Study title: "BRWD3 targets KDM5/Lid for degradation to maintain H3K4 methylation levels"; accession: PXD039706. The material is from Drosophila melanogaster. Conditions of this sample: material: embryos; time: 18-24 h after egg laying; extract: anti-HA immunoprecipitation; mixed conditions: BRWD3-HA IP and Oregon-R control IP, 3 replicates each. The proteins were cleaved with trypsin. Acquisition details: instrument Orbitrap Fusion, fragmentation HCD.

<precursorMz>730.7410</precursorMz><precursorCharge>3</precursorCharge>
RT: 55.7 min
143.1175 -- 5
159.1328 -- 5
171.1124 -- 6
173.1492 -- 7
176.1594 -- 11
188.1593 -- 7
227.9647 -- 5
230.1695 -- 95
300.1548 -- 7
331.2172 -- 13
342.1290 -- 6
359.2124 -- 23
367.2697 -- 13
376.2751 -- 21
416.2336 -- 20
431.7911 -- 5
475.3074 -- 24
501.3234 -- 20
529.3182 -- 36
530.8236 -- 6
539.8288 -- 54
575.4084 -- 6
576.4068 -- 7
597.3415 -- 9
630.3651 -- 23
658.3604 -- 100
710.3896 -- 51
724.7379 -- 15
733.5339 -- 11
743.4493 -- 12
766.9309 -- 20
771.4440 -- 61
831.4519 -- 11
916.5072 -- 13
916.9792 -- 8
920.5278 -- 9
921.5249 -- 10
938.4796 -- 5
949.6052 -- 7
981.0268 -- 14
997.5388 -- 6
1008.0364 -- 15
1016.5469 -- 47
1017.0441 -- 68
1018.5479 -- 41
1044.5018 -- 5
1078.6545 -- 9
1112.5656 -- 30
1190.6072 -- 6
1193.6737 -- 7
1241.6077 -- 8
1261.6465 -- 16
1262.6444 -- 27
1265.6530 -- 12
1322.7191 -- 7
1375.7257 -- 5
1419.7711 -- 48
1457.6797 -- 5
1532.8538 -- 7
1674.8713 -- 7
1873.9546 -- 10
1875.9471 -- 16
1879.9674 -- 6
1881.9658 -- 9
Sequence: [TMT6plex]-EGLELPEDESEK[TMT6plex]K[TMT6plex]
Match confidence: 99%
Not ruled out: none
Modifications: a TMT 6/10/11-plex tag on the N-terminus, a TMT 6/10/11-plex tag on K12 and a TMT 6/10/11-plex tag on K13 | Formula: C87[13C]12H163N18[15N]3O33 | Precursor error: -1.1 ppm | Explained intensity: 68% | Protein's organism: Drosophila melanogaster | Measured neutral mass: 2189.201 Da | Order not fixed by the main ion series: none
Fragment ions: 143.12 (internal GL-28) | 171.11 (internal GL) | 230.17 (tag ion) | 300.15 (internal GLE) | 331.22 (a1) | 342.13 (internal PED) | 359.21 (b1) | 367.27 (y2^2+) | 376.28 (y1) | 416.23 (b2) | 431.79 (y3^2+) | 475.31 (y4^2+) | 501.32 (a3) | 529.32 (b3) | 530.82 (y5-18^2+) | 539.83 (y5^2+) | 597.34 (y6^2+) | 630.37 (a4) | 658.36 (b4) | 710.39 (y8^2+) | 724.74 (prec-18^3+) | 733.53 (y2) | 743.45 (a5) | 766.93 (y9^2+) | 771.44 (b5) | 831.45 (y10^2+) | 916.51 (y12^2+) | 949.61 (y4) | 997.54 (b7) | 1078.65 (y5) | 1112.57 (b8) | 1193.67 (y6) | 1241.61 (b9) | 1322.72 (y7) | 1419.77 (y8) | 1457.68 (b11) | 1532.85 (y9)